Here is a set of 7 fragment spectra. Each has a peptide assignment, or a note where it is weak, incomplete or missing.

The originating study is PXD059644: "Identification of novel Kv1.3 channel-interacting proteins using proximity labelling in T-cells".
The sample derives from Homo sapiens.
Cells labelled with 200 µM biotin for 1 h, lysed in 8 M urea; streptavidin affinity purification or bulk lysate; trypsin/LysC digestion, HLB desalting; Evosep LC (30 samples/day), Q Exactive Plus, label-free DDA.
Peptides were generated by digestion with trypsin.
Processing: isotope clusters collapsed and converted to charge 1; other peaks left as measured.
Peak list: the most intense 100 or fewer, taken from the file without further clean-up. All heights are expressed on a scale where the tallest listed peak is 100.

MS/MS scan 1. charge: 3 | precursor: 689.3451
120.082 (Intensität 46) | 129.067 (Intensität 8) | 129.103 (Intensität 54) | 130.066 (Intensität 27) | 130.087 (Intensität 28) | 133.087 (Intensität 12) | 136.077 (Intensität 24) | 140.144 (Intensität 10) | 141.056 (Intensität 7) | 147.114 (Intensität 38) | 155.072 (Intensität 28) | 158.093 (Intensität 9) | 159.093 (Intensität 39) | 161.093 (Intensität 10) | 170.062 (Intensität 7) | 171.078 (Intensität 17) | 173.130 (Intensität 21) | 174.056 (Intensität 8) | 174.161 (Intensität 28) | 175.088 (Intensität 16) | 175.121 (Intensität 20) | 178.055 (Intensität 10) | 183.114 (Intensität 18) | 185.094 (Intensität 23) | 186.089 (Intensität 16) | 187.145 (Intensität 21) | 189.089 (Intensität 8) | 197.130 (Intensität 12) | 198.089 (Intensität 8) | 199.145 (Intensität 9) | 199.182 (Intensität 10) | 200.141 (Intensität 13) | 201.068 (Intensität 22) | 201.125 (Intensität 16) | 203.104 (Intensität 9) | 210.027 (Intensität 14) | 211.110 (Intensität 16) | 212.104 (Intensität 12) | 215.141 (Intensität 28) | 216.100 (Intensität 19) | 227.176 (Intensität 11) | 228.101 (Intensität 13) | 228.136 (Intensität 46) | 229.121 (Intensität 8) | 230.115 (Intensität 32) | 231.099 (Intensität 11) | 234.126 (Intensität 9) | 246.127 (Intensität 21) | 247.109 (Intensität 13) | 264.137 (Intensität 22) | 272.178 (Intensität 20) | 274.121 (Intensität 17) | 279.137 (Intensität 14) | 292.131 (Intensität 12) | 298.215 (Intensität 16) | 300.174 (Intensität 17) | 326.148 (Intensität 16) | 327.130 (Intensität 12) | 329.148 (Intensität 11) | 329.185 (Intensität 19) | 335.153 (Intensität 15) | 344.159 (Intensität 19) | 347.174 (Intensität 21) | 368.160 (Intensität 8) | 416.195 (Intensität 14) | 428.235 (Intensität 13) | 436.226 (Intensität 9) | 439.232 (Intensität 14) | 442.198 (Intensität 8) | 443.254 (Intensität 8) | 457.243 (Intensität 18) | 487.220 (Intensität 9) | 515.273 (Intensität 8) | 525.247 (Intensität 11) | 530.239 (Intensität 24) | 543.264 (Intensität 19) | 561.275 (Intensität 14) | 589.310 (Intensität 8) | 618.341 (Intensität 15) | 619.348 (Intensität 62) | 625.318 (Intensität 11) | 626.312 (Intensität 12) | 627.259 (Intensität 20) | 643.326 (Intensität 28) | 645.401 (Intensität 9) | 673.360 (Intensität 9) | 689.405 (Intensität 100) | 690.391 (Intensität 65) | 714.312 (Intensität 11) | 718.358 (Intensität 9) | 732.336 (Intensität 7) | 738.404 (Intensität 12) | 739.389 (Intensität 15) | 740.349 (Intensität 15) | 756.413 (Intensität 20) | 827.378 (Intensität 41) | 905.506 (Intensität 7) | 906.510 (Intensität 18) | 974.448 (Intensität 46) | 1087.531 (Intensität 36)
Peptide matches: none found

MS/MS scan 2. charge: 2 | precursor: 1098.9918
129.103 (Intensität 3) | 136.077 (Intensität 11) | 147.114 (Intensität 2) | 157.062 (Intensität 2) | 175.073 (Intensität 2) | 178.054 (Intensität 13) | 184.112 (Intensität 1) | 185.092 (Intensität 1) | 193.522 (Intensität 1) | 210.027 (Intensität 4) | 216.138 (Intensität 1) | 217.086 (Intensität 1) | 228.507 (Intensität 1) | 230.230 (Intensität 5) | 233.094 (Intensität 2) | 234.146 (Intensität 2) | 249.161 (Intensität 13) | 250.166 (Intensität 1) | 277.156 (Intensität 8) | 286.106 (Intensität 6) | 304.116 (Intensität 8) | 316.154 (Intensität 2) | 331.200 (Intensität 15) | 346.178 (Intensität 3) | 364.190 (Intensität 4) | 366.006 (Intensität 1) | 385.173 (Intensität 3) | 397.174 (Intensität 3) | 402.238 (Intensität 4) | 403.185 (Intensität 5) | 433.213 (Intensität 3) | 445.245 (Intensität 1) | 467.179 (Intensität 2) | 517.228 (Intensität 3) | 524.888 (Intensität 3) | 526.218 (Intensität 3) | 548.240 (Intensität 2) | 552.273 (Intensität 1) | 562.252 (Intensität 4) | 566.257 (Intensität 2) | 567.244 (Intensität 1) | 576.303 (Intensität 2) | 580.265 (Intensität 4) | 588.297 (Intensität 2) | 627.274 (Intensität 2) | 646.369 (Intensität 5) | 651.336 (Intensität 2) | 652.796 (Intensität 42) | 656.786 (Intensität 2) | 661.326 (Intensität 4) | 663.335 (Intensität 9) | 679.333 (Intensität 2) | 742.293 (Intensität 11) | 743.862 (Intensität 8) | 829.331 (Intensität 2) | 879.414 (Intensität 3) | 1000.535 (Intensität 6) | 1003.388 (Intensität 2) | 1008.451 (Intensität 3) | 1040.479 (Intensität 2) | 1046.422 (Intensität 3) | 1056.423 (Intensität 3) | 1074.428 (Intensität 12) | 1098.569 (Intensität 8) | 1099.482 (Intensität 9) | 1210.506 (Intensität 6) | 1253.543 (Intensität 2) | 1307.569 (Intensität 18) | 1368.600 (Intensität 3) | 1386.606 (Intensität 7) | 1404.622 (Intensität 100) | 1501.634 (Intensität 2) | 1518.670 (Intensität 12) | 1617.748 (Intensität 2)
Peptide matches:
1. YISSEVNPPSDETDSSSAPSK	secure, 99%
Elemental formula: C91H141N23O40; Explained intensity: 63%; Bond coverage: 16 of 20; Organism: Homo sapiens; Specificity: one end was not made by the enzyme
What each peak is:
- 147.114: y1
- 234.146: y2
- 331.200: y3
- 402.238: y4
- 576.303: y6
- 663.335: y7
- 879.414: y9
- 1008.451: y10
- 562.252: y11^2+
- 1210.506: y12
- 1307.569: y13
- 1404.622: y14
- 1518.670: y15
- 1617.748: y16
- 277.156: b2
- 364.190: b3
- 580.265: b5
- 679.333: b6
- 129.103: y1-18
- 216.138: y2-18
- 1386.606: y14-18
- 1501.634: y15-17
- 346.178: b3-18
- 433.213: b4-18
- 661.326: b6-18
- 249.161: a2
- 552.273: a5
- 651.336: a6
- 157.062: internal SS-18
- 175.073: internal SS
- 185.092: internal PS
- 217.086: internal SE
- 286.106: internal SSE-18
- 304.116: internal SSE
- 316.154: internal SEV
- 397.174: internal PPSD
- 403.185: internal SSEV
- 526.218: internal PPSDE
- 136.077: Y immonium
- 250.166: a2 isotope

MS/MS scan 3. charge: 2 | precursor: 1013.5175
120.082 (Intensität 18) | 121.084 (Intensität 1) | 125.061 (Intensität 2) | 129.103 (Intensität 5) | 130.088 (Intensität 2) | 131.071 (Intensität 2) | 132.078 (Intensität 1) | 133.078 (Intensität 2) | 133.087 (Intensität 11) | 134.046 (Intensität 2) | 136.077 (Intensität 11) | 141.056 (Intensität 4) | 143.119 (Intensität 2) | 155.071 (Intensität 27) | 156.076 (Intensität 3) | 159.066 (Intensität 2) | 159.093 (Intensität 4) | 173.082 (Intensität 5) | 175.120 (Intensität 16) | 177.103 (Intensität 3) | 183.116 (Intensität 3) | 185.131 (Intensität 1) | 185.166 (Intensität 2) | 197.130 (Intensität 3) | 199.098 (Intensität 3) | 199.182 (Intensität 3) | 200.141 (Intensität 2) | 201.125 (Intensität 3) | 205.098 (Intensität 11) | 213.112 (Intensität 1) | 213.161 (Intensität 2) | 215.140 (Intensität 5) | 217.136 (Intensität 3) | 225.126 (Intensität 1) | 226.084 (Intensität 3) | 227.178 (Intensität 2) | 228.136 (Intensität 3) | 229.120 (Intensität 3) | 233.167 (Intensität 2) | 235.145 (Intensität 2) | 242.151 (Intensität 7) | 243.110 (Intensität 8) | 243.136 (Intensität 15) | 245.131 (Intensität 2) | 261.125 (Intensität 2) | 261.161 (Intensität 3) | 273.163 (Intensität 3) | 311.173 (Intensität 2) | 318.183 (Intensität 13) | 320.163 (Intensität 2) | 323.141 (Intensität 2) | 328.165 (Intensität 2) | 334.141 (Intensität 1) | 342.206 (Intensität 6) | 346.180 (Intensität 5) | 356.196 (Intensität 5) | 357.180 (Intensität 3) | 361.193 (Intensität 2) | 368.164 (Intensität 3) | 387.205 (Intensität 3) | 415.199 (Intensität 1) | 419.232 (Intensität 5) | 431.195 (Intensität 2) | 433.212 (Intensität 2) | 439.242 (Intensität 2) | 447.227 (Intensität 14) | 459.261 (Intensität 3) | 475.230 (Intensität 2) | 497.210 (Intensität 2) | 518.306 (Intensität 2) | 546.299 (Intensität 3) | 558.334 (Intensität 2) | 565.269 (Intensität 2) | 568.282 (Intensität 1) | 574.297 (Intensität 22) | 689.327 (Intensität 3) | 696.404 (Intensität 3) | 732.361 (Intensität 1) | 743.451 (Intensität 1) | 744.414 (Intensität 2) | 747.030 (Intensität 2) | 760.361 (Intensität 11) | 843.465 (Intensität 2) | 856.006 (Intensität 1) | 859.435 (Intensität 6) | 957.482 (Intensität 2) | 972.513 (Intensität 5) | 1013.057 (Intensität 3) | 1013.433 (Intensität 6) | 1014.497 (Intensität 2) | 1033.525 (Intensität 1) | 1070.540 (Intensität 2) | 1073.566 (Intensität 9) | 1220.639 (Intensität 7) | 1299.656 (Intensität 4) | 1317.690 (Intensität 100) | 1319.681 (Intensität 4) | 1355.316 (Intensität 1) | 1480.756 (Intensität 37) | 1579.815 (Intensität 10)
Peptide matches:
1. GFLEVYPFTLVADVNADR	secure, 99%
Elemental formula: C94H140N22O28; Explained intensity: 66%; Bond coverage: 14 of 17; Organism: Homo sapiens; Specificity: one end was not made by the enzyme
What each peak is:
- 175.120: y1
- 475.230: y4
- 574.297: y5
- 689.327: y6
- 760.361: y7
- 859.435: y8
- 972.513: y9
- 1073.566: y10
- 1220.639: y11
- 1317.690: y12
- 1480.756: y13
- 1579.815: y14
- 205.098: b2
- 318.183: b3
- 447.227: b4
- 546.299: b5
- 732.361: y13-17^2+
- 177.103: a2
- 419.232: a4
- 185.166: internal LV-28
- 197.130: internal TL-18
- 201.125: internal EV-28
- 213.161: internal LV
- 215.140: internal TL
- 217.136: internal PF-28
- 225.126: internal LE-18
- 229.120: internal EV
- 233.167: internal FL-28
- 243.136: internal LE
- 245.131: internal PF
- 261.125: internal YP
- 261.161: internal FL
- 328.165: internal PFT-18
- 342.206: internal LEV
- 346.180: internal PFT
- 459.261: internal PFTL
- 558.334: internal PFTLV
- 120.082: F immonium
- 136.077: Y immonium
- 121.084: F immonium isotope

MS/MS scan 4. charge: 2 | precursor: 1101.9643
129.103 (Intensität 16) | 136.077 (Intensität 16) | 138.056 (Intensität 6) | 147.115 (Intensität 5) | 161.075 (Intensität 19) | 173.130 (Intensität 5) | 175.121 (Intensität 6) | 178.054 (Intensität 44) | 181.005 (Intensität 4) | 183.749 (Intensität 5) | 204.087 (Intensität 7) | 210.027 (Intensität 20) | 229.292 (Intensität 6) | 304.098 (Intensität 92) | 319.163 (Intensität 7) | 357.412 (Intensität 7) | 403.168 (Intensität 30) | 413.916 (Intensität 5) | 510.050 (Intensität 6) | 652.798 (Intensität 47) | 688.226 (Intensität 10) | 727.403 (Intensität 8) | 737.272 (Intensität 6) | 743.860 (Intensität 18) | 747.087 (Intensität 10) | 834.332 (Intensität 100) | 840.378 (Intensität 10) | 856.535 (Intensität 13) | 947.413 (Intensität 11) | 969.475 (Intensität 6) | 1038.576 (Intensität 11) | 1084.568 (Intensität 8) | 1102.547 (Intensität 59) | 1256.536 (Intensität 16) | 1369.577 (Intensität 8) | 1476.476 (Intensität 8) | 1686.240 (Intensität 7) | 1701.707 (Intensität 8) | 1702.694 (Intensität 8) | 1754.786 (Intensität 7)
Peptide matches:
1. (+57.02)-MDVVGTGQC(+57.02)HNIPC(+57.02)EEGDK	outside chance, 30%
What each peak is:
- 147.115: y1
- 319.163: y3
- 737.272: y6
- 834.332: y7
- 947.413: y8
- 1701.707: y15
- 304.098: b2
- 403.168: b3
- 1256.536: b11
- 1369.577: b12
- 129.103: y1-18
- 161.075: a1
- 688.226: internal PC(+57.02)EEGD

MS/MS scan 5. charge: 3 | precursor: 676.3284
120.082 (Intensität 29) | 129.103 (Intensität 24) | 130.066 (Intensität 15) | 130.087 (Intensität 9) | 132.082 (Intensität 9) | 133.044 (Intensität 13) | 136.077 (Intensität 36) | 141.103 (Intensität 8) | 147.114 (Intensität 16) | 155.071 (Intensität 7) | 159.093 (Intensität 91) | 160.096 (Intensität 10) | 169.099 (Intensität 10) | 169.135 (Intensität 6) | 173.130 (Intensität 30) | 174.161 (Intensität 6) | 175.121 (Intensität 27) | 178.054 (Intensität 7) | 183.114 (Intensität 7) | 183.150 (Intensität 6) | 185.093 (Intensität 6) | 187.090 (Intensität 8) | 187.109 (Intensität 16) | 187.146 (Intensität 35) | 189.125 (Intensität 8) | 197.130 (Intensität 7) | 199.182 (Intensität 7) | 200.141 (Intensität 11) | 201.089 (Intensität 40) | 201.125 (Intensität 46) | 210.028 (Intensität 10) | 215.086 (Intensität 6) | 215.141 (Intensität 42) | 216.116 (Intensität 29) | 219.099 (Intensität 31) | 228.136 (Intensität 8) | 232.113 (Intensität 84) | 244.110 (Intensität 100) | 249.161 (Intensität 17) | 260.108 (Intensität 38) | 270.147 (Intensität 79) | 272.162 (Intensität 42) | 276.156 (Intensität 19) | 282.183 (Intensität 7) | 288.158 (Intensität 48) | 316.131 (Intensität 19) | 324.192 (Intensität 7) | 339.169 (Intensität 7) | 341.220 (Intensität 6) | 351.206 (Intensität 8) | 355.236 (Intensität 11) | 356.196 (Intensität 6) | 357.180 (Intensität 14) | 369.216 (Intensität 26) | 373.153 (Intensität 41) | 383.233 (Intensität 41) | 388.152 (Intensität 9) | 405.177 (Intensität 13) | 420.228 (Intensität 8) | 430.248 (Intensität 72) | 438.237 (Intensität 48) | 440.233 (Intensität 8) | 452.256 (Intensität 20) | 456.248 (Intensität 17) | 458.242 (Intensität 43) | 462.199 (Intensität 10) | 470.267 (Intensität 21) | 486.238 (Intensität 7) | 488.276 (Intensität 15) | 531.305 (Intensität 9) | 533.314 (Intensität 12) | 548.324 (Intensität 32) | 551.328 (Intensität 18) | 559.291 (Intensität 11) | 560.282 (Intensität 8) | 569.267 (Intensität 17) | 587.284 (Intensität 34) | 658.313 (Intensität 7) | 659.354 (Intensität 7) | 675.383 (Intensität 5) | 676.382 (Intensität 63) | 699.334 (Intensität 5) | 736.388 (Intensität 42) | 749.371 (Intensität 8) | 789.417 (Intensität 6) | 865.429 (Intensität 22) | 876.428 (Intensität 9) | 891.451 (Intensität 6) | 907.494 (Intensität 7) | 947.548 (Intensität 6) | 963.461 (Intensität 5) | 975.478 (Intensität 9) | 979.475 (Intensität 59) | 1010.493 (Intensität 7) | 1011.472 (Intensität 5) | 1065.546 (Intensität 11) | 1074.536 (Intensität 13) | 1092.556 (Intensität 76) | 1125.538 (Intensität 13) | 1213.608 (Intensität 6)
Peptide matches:
1. QVIEMFN(+0.98)ASC(+57.02)LPYVPEK with an M+1 precursor	uncertain, 50%
What each peak is:
- 147.114: y1
- 276.156: y2
- 187.109: y3^2+
- 1092.556: y9
- 228.136: b2
- 341.220: b3
- 470.267: b4
- 129.103: y1-18
- 130.087: y1-17
- 130.066: y2-17^2+
- 1074.536: y9-18
- 324.192: b3-17
- 452.256: b4-18
- 200.141: a2
- 120.082: F immonium
- 133.044: C(cam) immonium
- 136.077: Y immonium

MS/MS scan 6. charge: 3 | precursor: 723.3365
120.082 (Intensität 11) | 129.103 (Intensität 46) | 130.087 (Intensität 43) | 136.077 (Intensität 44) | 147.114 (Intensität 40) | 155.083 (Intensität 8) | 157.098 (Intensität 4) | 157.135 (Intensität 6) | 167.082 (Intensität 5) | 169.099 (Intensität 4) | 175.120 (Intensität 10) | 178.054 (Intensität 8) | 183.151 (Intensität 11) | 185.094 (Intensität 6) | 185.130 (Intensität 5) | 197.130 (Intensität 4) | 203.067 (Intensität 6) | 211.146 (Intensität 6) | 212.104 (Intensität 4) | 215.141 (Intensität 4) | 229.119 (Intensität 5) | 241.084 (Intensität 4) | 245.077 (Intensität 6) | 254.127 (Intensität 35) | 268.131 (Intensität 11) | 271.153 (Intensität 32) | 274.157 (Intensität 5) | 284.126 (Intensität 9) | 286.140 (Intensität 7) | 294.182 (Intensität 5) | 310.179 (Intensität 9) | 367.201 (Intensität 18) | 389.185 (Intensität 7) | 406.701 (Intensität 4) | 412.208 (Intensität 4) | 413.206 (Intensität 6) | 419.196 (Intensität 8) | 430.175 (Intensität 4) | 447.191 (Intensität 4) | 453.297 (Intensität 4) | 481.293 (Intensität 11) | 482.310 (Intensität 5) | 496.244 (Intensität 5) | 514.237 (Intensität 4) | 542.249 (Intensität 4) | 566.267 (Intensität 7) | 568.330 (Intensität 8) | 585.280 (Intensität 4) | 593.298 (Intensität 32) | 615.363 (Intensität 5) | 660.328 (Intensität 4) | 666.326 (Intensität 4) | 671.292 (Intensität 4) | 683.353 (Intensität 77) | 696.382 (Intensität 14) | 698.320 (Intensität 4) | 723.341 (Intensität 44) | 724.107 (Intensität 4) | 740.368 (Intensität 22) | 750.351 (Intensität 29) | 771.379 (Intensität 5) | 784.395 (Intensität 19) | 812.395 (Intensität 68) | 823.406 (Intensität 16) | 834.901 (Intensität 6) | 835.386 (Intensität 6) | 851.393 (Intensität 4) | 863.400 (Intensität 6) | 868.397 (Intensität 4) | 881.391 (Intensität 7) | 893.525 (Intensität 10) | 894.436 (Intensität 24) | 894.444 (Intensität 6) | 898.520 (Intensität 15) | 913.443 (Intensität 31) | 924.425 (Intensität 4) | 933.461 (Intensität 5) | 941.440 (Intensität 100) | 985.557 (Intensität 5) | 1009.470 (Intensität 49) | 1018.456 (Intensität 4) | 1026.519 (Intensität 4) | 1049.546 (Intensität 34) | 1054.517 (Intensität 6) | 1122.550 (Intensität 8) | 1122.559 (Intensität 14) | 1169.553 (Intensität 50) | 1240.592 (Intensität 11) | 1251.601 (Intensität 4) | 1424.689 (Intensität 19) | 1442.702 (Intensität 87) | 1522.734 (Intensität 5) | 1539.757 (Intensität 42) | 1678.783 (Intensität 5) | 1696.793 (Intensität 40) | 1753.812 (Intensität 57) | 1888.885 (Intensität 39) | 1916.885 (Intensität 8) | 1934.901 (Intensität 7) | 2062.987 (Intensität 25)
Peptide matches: no confident match

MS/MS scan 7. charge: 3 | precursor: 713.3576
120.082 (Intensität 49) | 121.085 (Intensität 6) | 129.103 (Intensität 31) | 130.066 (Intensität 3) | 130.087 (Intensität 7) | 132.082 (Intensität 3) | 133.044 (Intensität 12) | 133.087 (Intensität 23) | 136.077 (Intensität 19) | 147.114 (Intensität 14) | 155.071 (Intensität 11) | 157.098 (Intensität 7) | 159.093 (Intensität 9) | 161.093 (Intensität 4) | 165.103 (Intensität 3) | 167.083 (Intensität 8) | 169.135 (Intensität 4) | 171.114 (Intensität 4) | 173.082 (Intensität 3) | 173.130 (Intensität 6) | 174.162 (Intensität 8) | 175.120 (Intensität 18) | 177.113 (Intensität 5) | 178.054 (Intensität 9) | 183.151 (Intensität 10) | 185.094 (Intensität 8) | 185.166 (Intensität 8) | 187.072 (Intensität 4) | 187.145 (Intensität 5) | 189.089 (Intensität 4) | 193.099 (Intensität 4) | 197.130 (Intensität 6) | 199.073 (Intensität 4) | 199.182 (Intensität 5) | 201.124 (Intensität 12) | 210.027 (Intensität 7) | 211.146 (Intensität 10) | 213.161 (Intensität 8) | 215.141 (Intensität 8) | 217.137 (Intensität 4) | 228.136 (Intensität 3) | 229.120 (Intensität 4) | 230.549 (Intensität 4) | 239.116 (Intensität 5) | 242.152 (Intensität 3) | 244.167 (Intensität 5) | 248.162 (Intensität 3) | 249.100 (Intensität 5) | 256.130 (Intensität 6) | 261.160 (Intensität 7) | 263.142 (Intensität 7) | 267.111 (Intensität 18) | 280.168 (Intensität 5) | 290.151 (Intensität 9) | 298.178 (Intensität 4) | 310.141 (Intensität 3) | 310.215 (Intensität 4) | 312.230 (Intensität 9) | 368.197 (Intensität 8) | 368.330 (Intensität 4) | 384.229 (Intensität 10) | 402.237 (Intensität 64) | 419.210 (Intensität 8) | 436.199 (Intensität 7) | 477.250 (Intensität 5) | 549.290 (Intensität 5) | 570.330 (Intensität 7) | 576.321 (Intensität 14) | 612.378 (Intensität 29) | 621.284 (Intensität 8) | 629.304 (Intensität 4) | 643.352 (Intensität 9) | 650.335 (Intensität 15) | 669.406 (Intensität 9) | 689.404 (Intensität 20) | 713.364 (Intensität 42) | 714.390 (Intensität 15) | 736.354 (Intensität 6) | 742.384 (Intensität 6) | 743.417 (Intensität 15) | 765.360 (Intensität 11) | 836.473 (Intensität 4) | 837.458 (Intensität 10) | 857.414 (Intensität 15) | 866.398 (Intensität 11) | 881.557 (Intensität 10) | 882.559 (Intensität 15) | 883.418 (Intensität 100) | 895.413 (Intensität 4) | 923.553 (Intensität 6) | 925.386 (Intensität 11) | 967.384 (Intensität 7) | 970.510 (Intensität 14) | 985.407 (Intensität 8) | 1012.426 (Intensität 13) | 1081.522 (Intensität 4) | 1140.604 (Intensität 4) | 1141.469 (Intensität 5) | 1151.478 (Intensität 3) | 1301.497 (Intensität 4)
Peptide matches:
1. TSNSQHGN(+0.98)SAPSLLMPLPGTK	uncertain, 45%
2. TSN(+0.98)SQHGNSAPSLLMPLPGTK	outside chance, 30%
3. TSNSQ(+0.98)HGNSAPSLLMPLPGTK	outside chance, 10%
Organism: Homo sapiens
What each peak is (top candidate):
- 147.114: y1
- 248.162: y2
- 402.237: y4
- 612.378: y6
- 743.417: y7
- 189.089: b2
- 985.407: b10
- 129.103: y1-18
- 130.087: y1-17
- 384.229: y4-18
- 298.178: y6-17^2+
- 1151.478: b12-18
- 161.093: a2
- 713.364: precursor^3+